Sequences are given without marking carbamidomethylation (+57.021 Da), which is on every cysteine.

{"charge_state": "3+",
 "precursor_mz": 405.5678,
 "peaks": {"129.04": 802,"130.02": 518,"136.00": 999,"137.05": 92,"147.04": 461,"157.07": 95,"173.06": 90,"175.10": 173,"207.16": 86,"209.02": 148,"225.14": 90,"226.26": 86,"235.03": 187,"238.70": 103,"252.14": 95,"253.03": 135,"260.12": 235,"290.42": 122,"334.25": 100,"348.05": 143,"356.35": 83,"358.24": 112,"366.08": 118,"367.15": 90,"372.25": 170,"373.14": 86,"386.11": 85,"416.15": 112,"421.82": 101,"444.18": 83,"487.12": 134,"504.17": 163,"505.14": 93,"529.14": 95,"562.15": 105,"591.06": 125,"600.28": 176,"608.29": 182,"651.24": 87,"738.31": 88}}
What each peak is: no assignments
Ranking: unidentified

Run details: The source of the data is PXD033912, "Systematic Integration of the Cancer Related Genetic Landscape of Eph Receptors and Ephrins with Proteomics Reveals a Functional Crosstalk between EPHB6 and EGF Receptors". Origin (species): Homo sapiens. Conditions of this sample: strain: HEK293 Flp-In T-REx; material: cells; extract: streptavidin pulldown (BioID). MS used: Orbitrap Fusion. Expect fragment mass errors of up to 0.5 m/z.